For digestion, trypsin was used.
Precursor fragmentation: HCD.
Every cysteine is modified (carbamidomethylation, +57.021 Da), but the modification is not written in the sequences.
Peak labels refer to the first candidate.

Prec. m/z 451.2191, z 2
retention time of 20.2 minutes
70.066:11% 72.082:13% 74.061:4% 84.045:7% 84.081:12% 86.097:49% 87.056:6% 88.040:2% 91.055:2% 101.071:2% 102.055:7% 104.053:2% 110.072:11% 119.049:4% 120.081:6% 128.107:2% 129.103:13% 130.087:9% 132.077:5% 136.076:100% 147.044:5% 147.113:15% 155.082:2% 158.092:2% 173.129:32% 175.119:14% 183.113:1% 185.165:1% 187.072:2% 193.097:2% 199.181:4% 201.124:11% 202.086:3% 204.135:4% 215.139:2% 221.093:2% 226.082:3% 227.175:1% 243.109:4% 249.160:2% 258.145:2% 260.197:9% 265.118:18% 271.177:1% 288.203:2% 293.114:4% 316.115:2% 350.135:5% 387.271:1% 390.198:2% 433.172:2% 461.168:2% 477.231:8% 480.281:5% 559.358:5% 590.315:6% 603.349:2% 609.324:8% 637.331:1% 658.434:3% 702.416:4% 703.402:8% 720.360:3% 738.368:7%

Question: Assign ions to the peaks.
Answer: 84.045 is E-H2O immonium | 84.081 is K-NH3 immonium | 86.097 is L/I immonium | 102.055 is E immonium | 129.103 is y1-H2O+ | 130.087 is y1-NH3+ | 136.076 is Y immonium | 147.113 is y1+ | 187.072 is internal EG | 193.097 is internal GY-CO | 221.093 is internal GY | 260.197 is y2+ | 265.118 is a2+ | 293.114 is b2+ | 316.115 is internal EEG | 350.135 is internal EGY | 461.168 is b4-H2O+ | 480.281 is y4+ | 609.324 is y5+ | 720.360 is y6-H2O+ | 738.368 is y6+

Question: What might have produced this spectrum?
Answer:
1) YEEGYLK	almost certain, 99%

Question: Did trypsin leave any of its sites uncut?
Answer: Missed cleavages: none.

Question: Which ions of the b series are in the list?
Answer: b2.

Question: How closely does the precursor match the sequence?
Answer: Expected m/z 451.2187; deviation +0.8 ppm.